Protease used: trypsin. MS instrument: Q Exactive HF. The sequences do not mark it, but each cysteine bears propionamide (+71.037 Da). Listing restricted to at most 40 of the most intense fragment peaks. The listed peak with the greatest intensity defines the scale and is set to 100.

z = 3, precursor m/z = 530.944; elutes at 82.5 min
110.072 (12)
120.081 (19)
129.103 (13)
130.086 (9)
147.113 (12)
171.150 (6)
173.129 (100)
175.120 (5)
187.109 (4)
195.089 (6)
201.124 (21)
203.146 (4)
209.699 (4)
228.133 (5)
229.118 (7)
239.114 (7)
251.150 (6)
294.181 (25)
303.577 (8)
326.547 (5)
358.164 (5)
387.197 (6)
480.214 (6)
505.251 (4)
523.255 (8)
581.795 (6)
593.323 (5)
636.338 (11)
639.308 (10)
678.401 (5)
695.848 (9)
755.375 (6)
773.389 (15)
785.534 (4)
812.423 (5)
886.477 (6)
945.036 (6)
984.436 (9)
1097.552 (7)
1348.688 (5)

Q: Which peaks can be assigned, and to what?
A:
110.072  H immonium
120.081  F immonium
129.103  y1-H2O+
130.086  y1-NH3+
147.113  y1+
173.129  a2+
201.124  b2+
228.133  IN internal
229.118  ID internal
251.150  LH internal
294.181  y2+
387.197  y6++
523.255  y4+
581.795  y9++
636.338  y5+
639.308  y10++
695.848  y11++
755.375  y6-H2O+
773.389  y6+
886.477  y7+

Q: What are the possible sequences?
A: SIIDEFLHINDFK
Posterior probability: 0.99

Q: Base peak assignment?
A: m/z 173.129 is assigned as a2+, that is, the first 2 residues (SI), charge 1+, minus CO.

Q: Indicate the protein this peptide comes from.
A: Eukaryotic translation initiation factor 4 gamma 3 (EIF4G3, A0A3Q1M1I5), residues 1539 to 1551.

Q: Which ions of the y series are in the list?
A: y1, y2, y4, y5, y6, y7, y9, y10 and y11.